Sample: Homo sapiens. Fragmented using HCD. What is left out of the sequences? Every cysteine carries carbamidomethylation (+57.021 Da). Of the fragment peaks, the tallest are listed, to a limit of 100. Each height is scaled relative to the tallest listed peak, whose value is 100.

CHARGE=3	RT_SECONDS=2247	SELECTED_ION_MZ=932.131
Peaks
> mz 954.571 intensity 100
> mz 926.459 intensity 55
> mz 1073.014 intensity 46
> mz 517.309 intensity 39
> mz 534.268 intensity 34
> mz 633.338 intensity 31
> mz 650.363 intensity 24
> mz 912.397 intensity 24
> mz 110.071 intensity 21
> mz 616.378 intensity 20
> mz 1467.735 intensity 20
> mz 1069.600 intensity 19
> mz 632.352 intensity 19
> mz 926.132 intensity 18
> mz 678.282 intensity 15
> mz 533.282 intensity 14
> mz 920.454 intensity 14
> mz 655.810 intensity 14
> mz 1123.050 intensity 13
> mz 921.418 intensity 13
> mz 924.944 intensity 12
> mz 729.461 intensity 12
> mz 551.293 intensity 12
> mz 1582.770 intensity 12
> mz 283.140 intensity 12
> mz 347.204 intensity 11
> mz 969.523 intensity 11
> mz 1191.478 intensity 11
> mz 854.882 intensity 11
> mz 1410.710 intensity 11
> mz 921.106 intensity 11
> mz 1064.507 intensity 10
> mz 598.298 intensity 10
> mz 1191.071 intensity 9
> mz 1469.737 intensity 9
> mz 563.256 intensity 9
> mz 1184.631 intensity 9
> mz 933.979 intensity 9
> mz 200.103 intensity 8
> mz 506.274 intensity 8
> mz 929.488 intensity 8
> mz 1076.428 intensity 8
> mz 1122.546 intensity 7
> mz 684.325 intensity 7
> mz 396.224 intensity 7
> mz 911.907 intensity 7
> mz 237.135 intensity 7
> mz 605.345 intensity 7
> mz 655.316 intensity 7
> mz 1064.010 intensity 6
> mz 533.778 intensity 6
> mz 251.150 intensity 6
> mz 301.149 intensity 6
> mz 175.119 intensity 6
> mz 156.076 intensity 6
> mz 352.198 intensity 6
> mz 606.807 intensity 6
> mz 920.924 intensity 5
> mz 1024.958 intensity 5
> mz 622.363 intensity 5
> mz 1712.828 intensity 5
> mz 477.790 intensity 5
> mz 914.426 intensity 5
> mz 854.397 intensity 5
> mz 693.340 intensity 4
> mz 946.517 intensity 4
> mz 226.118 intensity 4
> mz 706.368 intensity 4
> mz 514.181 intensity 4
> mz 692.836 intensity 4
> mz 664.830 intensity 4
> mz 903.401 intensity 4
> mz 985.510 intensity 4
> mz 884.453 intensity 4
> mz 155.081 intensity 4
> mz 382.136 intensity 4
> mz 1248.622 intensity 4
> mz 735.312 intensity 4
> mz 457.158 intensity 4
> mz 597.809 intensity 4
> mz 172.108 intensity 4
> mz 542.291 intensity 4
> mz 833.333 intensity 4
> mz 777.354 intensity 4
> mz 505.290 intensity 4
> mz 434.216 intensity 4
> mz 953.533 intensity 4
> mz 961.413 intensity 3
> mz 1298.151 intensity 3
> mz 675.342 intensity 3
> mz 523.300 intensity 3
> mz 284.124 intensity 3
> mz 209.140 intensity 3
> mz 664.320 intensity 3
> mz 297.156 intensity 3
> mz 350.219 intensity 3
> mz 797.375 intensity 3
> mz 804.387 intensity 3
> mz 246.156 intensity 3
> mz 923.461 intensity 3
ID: QATIHVPAQHEDGPEDDPQLVGITAR
Reliability: 99%
Chemical formula: C119H188N36O42 | Theoretical neutral mass: 2793.3682 Da | Protein: Porphobilinogen deaminase (HMBS, P08397) | Position in protein: 296-321 | Order taken from the database: Q1-A2, P7-Q9, P14-E15, P18-Q19, G22-I23
Peaks accounted for:
- y1, 175.12
- y2, 246.16
- y3, 347.20
- y5, 517.31
- y6, 616.38
- y7, 729.46
- y9, 954.57
- y9 2+, 477.79
- y10, 1069.60
- y11, 1184.63
- y13, 1410.71
- y14, 1467.74
- y15, 1582.77
- y17 2+, 924.94
- y20 2+, 1073.01
- y21 2+, 1122.55
- y22 2+, 1191.07
- y24 2+, 1298.15
- b2, 200.10
- b3, 301.15
- b5, 551.29
- b6, 650.36
- b9, 946.52
- b10 2+, 542.29
- b11 2+, 606.81
- b12 2+, 664.32
- b13 2+, 692.84
- y20-H2O 2+, 1064.01
- y20-NH3 2+, 1064.51
- b3-H2O, 283.14
- b3-NH3, 284.12
- b4-H2O, 396.22
- b5-H2O, 533.28
- b5-NH3, 534.27
- b6-H2O, 632.35
- b6-NH3, 633.34
- b9-NH3, 929.49
- b10-NH3 2+, 533.78
- b11-H2O 2+, 597.81
- b11-NH3 2+, 598.30
- b12-H2O 2+, 655.32
- b12-NH3 2+, 655.81
- b13-NH3 2+, 684.33
- b15-NH3 2+, 797.38
- b16-H2O 2+, 854.40
- b16-NH3 2+, 854.88
- b17-H2O 2+, 911.91
- b17-NH3 2+, 912.40
- b19-NH3 2+, 1024.96
- a2, 172.11
- a5, 523.30
- a6, 622.36
- precursor-H2O 3+, 926.13
- precursor-NH3 3+, 926.46
- internal-GP, 155.08
- internal-HV-CO, 209.14
- internal-PQ, 226.12
- internal-HV, 237.14
- internal-IH, 251.15
- internal-PAQ, 297.16
- internal-IHV, 350.22
- internal-TIH, 352.20
- internal-HED, 382.14
- internal-PAQH, 434.22
- internal-PEDD, 457.16
- internal-PAQHE, 563.26
- internal-PAQHED, 678.28
- Imm-H, 110.07
- b13 2+ M+1, 693.34
- y21 2+ M+1, 1123.05